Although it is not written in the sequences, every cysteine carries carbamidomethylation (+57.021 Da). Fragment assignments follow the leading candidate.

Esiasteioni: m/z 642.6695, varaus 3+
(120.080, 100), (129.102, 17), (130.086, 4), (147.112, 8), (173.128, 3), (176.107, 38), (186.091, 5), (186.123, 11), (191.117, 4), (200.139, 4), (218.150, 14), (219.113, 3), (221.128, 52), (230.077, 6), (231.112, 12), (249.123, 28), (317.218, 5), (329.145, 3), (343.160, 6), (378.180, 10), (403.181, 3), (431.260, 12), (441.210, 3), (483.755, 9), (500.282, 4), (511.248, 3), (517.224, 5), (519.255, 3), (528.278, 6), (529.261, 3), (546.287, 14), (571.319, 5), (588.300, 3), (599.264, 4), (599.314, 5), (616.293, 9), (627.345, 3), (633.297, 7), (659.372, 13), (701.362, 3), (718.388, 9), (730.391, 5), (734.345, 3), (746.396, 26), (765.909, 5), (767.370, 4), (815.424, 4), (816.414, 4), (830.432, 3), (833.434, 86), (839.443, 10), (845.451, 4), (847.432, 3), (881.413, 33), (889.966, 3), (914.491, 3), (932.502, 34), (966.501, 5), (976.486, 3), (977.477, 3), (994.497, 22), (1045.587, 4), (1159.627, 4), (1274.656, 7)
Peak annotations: y1 = 147.112, y2 = 218.150, y3 = 317.218, y4 = 431.260, y5 = 546.287, y6 = 659.372, y7 = 746.396, y8 = 833.434, y9 = 932.502, y10 = 1045.587, y11 = 1159.627, y12 = 1274.656, y14 2+ = 730.391, y15 2+ = 765.909, y16 2+ = 839.443, y17 2+ = 889.966, b2 = 249.123, b7 = 767.370, b8 = 881.413, b8 2+ = 441.210, b9 = 994.497, y1-H2O = 129.102, y1-NH3 = 130.086, y2-H2O = 200.139, y5-H2O = 528.278, y5-NH3 = 529.261, y8-H2O = 815.424, y8-NH3 = 816.414, y9-H2O = 914.491, y11-H2O 2+ = 571.319, y16-H2O 2+ = 830.432, b2-H2O = 231.112, b3-H2O = 378.180, b9-H2O = 976.486, b9-NH3 = 977.477, a2 = 221.128, a9 = 966.501, internal GK = 186.123, internal FA-CO = 191.117, internal FA = 219.113, internal DN = 230.077, internal DNV = 329.145, internal DNI = 343.160, internal SSLD = 403.181, imm. F = 120.080
What it could be:
1) FTFAGKDNIVSSLDNVAK, probability 99%
PTMs: none
Calculated monoisotopic mass: 1924.9894 Da
Precursor mass error: -1.4 ppm
Explained intensity: 83%
Bond coverage: 16 of 17
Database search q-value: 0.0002
Observed mass: 1924.987 Da
Order not fixed by the main ion series: G5-K6

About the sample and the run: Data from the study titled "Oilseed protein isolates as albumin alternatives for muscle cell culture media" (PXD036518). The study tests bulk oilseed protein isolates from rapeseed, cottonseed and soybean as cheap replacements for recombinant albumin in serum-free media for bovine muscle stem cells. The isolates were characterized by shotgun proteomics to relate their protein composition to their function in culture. Digested with trypsin. For these measurements the instrument was Orbitrap Exploris 480 and fragmentation was done by HCD.